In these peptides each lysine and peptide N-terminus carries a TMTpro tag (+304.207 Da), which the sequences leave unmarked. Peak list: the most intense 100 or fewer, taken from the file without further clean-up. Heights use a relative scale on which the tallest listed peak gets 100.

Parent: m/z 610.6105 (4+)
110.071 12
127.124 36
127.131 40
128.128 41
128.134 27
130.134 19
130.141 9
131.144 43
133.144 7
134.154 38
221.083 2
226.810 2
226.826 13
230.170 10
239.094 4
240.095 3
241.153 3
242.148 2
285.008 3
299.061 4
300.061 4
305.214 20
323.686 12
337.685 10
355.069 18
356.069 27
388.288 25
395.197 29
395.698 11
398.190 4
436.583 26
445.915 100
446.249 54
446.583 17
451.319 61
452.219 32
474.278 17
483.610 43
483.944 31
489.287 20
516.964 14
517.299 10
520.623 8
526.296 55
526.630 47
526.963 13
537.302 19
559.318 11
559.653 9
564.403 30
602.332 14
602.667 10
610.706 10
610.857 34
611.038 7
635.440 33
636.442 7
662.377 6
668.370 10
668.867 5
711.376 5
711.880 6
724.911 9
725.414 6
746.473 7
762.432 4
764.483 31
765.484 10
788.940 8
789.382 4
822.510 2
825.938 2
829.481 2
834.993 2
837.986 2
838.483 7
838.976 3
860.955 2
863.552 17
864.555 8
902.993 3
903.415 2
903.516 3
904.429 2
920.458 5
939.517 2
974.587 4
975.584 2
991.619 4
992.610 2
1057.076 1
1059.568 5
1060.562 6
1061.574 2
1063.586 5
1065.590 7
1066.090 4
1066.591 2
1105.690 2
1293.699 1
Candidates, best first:
- MTHDNKLQVEAIK (firm, 99%)
PTMs: only the fixed ones; Calculated monoisotopic mass: 2438.4137 Da; Error: -0.3 ppm; Bonds covered: 11 of 12; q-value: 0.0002; Residues the ladder does not order: M1-T2
Annotation:
| m/z | ion |
|---|---|
| 451.319 | y1 +K |
| 564.403 | y2 +I |
| 635.440 | y3 +A |
| 764.483 | y4 +E |
| 863.552 | y5 +V |
| 537.302 | b2 +MT |
| 337.685 | b3^2 +H |
| 789.382 | b4 +D |
| 395.197 | b4^2 |
| 452.219 | b5^2 +N |
| 668.370 | b6^2 +K |
| 445.915 | b6^3 |
| 724.911 | b7^2 +L |
| 483.610 | b7^3 |
| 788.940 | b8^2 +Q |
| 526.296 | b8^3 |
| 559.318 | b9^3 +V |
| 902.993 | b10^2 +E |
| 602.332 | b10^3 |
| 746.473 | y4-18 |
| 974.587 | y6-17 |
| 242.148 | LQ internal |
| 662.377 | DNK internal |
| 110.071 | immonium H |
| 305.214 | tag ion |
| 127.124 | tag reporter |
| 127.131 | tag reporter |
| 128.128 | tag reporter |
| 128.134 | tag reporter |
| 130.134 | tag reporter |
| 130.141 | tag reporter |
| 131.144 | tag reporter |
| 133.144 | tag reporter |
| 134.154 | tag reporter |
| 395.698 | b4^2 iso1 |
| 446.249 | b6^3 iso1 |
| 446.583 | b6^3 iso2 |
| 483.944 | b7^3 iso1 |
| 526.630 | b8^3 iso1 |
| 526.963 | b8^3 iso2 |
| 559.653 | b9^3 iso1 |
| 602.667 | b10^3 iso1 |
| 636.442 | y3 iso1 |
| 668.867 | b6^2 iso1 |
| 725.414 | b7^2 iso1 |
| 765.484 | y4 iso1 |
| 864.555 | y5 iso1 |
| 975.584 | y6-17 iso1 |

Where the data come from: Enzymatic digestion was performed using trypsin. MS used: Orbitrap Fusion Lumos.